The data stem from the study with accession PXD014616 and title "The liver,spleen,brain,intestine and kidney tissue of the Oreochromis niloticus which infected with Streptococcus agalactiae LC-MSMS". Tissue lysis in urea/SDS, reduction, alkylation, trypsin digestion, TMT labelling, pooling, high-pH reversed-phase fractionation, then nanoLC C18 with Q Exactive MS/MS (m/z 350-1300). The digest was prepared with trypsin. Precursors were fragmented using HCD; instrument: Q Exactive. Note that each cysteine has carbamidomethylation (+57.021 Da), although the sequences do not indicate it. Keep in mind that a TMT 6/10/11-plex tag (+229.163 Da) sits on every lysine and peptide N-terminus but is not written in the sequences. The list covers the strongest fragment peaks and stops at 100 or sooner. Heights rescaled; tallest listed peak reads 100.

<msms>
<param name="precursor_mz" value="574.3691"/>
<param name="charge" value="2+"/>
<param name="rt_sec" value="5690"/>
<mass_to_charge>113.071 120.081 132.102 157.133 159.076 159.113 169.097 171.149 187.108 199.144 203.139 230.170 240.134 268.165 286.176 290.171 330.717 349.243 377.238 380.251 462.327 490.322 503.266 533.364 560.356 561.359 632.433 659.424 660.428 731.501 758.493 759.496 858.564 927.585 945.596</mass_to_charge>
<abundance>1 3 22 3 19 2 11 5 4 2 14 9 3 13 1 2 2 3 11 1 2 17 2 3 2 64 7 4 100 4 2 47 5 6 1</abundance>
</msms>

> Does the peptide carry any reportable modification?
None to report.

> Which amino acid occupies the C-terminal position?
Residue: leucine or isoleucine (L/I).

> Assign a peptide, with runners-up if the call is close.
FLAVVVSAL
Match confidence: 99%

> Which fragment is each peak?
mz,ion
132.102,y1
203.139,y2
290.171,y3
377.238,b1
490.322,b2
561.359,b3
660.428,b4
759.496,b5
858.564,b6
945.596,b7
927.585,b7-H2O
349.243,a1
462.327,a2
533.364,a3
632.433,a4
731.501,a5
159.076,internal SA
159.113,internal VS-CO
169.097,internal VS-H2O
171.149,internal VV-CO
187.108,internal VS
199.144,internal VV
268.165,internal VVS-H2O
286.176,internal VVS
120.081,immonium F
230.170,intact tag

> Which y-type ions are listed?
y1, y2 and y3.